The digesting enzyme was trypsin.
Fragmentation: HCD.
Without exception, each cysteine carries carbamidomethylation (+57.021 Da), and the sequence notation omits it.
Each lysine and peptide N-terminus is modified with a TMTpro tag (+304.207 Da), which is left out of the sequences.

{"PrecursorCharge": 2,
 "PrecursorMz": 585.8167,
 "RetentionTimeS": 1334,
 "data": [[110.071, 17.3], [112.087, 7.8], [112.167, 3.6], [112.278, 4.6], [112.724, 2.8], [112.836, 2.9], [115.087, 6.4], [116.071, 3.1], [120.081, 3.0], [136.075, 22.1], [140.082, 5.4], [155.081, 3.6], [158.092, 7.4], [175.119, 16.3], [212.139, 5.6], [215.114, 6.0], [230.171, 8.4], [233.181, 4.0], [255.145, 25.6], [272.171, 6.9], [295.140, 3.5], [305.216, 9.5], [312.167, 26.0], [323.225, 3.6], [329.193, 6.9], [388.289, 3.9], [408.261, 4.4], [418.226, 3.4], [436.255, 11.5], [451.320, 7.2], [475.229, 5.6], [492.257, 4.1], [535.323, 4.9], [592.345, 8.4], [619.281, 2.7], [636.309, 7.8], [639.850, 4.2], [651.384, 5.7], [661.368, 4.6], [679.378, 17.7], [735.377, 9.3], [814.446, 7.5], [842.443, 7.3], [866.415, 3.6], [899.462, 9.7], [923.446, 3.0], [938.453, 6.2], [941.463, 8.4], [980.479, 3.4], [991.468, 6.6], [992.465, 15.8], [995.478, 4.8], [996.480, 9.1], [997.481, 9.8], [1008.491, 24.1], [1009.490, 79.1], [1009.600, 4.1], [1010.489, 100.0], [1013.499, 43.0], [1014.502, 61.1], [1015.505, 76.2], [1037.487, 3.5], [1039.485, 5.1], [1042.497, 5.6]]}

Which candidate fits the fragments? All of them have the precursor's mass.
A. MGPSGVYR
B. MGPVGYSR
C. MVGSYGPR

C fits best.

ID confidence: 99%
Ions assigned:
* 312.167 = y3-NH3
* 255.145 = y2-NH3
* 136.075 = immonium Y
* 679.378 = b4
* 175.119 = y1
* 436.255 = b1
* 899.462 = b6
* 305.216 = intact tag
* 735.377 = y7
* 592.345 = b3
* 636.309 = y6
* 112.087 = immonium R-NH3
* 814.446 = a5
* 158.092 = y1-NH3
* 842.443 = b5
* 272.171 = y2
* 329.193 = y3
* 651.384 = a4
* 475.229 = y4-NH3
* 535.323 = b2
* 661.368 = b4-H2O
* 408.261 = a1
* 492.257 = y4
* 619.281 = y6-NH3